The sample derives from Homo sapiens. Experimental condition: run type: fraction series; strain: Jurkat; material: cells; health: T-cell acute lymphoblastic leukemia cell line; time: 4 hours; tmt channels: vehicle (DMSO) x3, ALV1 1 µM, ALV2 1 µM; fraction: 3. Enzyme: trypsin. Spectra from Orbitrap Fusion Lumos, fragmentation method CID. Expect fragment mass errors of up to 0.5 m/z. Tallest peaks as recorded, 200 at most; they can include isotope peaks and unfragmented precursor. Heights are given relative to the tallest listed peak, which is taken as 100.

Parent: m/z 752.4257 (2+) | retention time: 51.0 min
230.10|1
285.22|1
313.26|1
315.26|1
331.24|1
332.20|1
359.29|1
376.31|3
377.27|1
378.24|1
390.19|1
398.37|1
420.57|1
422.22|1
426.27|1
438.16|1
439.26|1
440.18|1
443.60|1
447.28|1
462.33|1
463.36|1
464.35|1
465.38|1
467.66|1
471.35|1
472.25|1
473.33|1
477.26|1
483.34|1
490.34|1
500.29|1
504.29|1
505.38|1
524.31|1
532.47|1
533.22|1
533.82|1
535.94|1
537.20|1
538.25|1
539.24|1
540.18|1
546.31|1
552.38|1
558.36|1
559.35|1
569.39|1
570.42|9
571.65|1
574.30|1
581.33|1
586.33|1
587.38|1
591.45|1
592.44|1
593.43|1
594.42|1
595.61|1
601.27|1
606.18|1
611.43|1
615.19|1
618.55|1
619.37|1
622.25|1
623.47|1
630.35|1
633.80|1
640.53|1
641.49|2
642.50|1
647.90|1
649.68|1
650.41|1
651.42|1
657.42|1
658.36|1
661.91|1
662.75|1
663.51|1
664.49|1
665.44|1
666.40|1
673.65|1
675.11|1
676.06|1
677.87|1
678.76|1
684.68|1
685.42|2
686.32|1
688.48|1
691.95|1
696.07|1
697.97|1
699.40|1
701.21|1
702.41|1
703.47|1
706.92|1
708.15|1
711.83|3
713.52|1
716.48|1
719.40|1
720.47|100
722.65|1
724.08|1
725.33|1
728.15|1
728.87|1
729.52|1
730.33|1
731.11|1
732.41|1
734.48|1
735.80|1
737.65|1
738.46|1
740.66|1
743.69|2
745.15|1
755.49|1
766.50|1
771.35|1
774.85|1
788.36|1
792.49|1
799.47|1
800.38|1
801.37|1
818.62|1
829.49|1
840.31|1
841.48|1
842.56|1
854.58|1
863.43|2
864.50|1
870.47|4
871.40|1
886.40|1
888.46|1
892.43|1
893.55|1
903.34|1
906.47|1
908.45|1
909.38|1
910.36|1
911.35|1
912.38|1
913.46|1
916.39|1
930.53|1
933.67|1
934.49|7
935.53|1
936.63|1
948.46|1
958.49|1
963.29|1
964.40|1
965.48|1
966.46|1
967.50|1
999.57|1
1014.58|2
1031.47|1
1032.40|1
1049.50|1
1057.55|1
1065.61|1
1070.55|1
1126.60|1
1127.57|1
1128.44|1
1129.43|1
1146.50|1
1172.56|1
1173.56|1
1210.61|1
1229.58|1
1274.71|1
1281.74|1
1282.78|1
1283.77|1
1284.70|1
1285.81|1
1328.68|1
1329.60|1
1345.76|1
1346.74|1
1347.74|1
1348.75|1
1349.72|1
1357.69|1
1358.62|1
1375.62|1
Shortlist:
- (+229.16)-M(+15.99)LC(+57.02)VNAPPK(+229.16), 99%
Modified residues: a TMT 6/10/11-plex tag on the N-terminus, oxidation on M1, carbamidomethylation on C3 and a TMT 6/10/11-plex tag on K9
Molecular formula: C60[13C]8H116N14[15N]2O17S2
Calculated mass: 1502.8355 Da
Share of listed intensity explained: 13%
Cleavages seen: 3 of 8
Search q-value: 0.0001
Neutral mass: 1502.837 Da
Order not fixed by the main ion series: M1-N5
What each peak is: 376.31 = y1, 570.42 = y3, 641.49 = y4, 642.50 = y4 iso1, 743.69 = prec-H2O(2+), 934.49 = b6, 935.53 = b6 iso1